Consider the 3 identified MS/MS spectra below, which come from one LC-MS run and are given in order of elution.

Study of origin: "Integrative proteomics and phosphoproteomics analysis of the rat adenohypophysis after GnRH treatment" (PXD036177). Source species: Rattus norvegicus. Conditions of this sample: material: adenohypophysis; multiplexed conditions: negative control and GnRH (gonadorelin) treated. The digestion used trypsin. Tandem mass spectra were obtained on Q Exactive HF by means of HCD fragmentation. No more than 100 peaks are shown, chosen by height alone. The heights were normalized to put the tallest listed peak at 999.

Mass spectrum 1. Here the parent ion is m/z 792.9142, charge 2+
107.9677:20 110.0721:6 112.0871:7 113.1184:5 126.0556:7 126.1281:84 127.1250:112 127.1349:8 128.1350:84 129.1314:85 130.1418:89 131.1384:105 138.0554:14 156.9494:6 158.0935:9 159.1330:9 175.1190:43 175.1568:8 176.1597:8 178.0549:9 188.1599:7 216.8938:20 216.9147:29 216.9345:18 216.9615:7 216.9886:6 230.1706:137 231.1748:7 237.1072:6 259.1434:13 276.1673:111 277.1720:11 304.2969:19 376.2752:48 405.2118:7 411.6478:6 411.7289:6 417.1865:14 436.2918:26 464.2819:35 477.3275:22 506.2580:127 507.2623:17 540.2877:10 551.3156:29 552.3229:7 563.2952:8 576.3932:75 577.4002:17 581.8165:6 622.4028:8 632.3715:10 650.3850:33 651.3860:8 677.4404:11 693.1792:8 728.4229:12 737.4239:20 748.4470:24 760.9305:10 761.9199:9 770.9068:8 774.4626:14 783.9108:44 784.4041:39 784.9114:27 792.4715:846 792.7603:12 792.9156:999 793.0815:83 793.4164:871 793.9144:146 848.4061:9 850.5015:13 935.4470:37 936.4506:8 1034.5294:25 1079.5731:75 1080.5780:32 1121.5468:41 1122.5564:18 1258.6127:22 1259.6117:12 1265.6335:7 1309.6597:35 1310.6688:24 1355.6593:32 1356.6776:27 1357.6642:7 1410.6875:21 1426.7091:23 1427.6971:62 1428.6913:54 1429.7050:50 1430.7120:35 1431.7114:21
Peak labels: y1 at 175.1190; y2 at 276.1673; y3 at 405.2118; y4 at 506.2580; y7 at 848.4061; y8 at 935.4470; y9 at 1034.5294; y10 at 1121.5468; y11 at 1258.6127; b2 at 464.2819; b3 at 551.3156; b4 at 650.3850; b5 at 737.4239; b6 at 850.5015; b8 at 1079.5731; b8²⁺ at 540.2877; b10 at 1309.6597; b11 at 1410.6875; y1-NH3 at 158.0935; y2-NH3 at 259.1434; b4-H2O at 632.3715; b9-H2O²⁺ at 581.8165; a2 at 436.2918; parent-H2O²⁺ at 783.9108; parent²⁺ at 792.9156; imm(H) at 110.0721; imm(R-NH3) at 112.0871; tag ion at 230.1706; tag reporter at 126.1281; tag reporter at 127.1250; tag reporter at 127.1349; tag reporter at 128.1350; tag reporter at 129.1314; tag reporter at 130.1418; tag reporter at 131.1384; tag ion iso1 at 231.1748; y2 iso1 at 277.1720; y4 iso1 at 507.2623; b3 iso1 at 552.3229; b4 iso1 at 651.3860; parent²⁺ iso1 at 793.4164; parent²⁺ iso2 at 793.9144; y8 iso1 at 936.4506; b8 iso1 at 1080.5780; y10 iso1 at 1122.5564; y11 iso1 at 1259.6117; b10 iso1 at 1310.6688
Suggested sequence: [TMT6plex]-PHSVSLNDTETR
Probability: 0.99
Alternative assignments: nothing close
Error: +2.0 ppm | Intensity explained: 67% | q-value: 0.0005

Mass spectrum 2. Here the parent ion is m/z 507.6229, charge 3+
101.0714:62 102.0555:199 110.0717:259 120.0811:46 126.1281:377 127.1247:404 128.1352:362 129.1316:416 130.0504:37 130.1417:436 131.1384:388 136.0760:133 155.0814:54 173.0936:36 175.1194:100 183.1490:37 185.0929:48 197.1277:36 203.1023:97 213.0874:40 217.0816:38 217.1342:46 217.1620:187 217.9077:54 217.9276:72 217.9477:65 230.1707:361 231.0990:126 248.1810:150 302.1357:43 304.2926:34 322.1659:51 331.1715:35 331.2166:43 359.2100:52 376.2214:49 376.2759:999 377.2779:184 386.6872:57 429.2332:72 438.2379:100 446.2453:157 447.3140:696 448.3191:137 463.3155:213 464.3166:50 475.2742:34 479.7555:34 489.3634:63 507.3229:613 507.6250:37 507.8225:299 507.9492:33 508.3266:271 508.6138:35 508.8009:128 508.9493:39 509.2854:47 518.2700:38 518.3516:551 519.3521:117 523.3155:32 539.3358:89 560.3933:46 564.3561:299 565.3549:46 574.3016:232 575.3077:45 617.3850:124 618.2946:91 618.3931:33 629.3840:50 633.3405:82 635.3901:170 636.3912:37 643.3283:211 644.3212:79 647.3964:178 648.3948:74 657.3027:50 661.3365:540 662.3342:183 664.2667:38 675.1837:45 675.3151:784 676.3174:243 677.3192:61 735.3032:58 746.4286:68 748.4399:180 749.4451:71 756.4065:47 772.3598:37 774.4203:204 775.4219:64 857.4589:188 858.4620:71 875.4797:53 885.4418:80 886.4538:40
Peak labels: y1 at 376.2759; y2 at 463.3155; y3 at 564.3561; y4 at 635.3901; y8²⁺ at 509.2854; b1 at 359.2100; b4 at 618.2946; b5 at 675.3151; b6 at 772.3598; b7 at 885.4418; y4-H2O at 617.3850; b5-H2O at 657.3027; a1 at 331.2166; a3 at 475.2742; a7 at 857.4589; imm(E) at 102.0555; tag ion at 230.1707; tag reporter at 126.1281; tag reporter at 127.1247; tag reporter at 128.1352; tag reporter at 129.1316; tag reporter at 130.1417; tag reporter at 131.1384; y1 iso1 at 377.2779; y2 iso1 at 464.3166; y3 iso1 at 565.3549; y4-H2O iso1 at 618.3931; y4 iso1 at 636.3912; b5 iso1 at 676.3174; b5 iso2 at 677.3192; a7 iso1 at 858.4620
Suggested sequence: [TMT6plex]-EGSDGPLATSK[TMT6plex] with an M+1 precursor
Probability: 0.90
Alternative assignments: nothing close
Intensity explained: 46% | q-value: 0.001

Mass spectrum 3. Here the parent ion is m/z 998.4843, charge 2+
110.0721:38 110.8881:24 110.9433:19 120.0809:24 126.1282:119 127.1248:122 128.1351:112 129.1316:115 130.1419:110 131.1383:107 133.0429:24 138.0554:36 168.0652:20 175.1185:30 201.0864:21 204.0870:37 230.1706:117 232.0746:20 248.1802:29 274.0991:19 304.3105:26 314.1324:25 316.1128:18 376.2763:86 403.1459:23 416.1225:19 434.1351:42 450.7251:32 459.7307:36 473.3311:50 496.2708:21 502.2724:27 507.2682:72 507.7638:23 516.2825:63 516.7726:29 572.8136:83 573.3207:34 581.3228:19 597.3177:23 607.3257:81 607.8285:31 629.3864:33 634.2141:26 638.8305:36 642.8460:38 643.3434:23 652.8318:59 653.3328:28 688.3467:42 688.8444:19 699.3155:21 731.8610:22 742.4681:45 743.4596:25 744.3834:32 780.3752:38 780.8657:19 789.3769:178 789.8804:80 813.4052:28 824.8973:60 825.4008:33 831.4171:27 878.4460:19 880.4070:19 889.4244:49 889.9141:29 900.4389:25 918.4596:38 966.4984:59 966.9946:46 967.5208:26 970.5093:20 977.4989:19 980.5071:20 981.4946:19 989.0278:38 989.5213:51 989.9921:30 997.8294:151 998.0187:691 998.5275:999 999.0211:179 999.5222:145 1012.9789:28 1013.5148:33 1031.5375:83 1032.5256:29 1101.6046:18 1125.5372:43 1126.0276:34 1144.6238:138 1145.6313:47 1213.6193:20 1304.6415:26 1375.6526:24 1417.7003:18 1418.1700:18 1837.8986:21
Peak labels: b2 at 496.2708; b3 at 597.3177; b4 at 744.3834; b5 at 831.4171; b6 at 918.4596; b7 at 1031.5375; b8 at 1144.6238; b8²⁺ at 572.8136; b9 at 1304.6415; b9²⁺ at 652.8318; b10²⁺ at 688.3467; b11²⁺ at 731.8610; b12²⁺ at 789.3769; b13²⁺ at 824.8973; b14²⁺ at 889.4244; b5-H2O at 813.4052; b6-H2O at 900.4389; b7-H2O at 1013.5148; b12-H2O²⁺ at 780.3752; b14-H2O²⁺ at 880.4070; internal DAE at 316.1128; internal SDAE at 403.1459; internal C[Carbamidomethyl]ASD at 434.1351; imm(H) at 110.0721; imm(F) at 120.0809; imm(C(cam)) at 133.0429; tag ion at 230.1706; tag reporter at 126.1282; tag reporter at 127.1248; tag reporter at 128.1351; tag reporter at 129.1316; tag reporter at 130.1419; tag reporter at 131.1383; b8²⁺ iso1 at 573.3207; b9²⁺ iso1 at 653.3328; b10²⁺ iso1 at 688.8444; b12²⁺ iso1 at 789.8804; b13²⁺ iso1 at 825.4008; b8 iso1 at 1145.6313
Suggested sequence: [TMT6plex]-EHTFSSLLC[Carbamidomethyl]ASDAELS
Probability: 0.99
Alternative assignments: nothing close
Error: +4.1 ppm | Intensity explained: 36% | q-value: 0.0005